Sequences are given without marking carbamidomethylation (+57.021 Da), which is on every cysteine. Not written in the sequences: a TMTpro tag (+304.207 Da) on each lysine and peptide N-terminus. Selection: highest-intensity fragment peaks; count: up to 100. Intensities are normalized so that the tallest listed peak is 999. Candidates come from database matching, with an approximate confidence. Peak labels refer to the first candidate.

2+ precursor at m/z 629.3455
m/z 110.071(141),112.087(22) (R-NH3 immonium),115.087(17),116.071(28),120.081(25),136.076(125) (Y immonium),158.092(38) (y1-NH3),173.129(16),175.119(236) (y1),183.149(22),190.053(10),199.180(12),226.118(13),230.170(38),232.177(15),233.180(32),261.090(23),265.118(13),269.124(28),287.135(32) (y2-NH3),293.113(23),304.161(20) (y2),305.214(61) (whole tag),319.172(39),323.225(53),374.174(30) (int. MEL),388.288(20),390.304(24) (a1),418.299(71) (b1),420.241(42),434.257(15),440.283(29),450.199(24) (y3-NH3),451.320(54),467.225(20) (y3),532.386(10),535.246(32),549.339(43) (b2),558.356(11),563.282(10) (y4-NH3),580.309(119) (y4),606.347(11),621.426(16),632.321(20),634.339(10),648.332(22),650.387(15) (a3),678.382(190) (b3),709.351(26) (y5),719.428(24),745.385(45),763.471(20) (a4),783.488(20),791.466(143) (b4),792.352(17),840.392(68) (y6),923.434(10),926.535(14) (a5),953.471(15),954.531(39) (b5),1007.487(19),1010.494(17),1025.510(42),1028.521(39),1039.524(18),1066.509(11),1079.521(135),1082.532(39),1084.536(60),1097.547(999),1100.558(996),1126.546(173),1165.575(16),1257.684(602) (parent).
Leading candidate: LMELYER (prob. 99%)
Mods: only the fixed ones
Theoretical neutral mass: 1256.6759 Da
Intensity explained: 36%
Bonds covered: 6 of 6
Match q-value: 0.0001
From protein: ATP binding cassette subfamily F member 2 (Abcf2, A0A096MIV5)
Location: 193-199
Precursor neutral mass: 1256.676 Da
Order taken from the database: none

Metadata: Sampled organism(s): Rattus norvegicus. The sample: material: hippocampus; time: aged (70 weeks old at start); tmt mix: ethanol gavage and water gavage rats; fraction: 3. Digestion: trypsin. These spectra were measured on Q Exactive HF.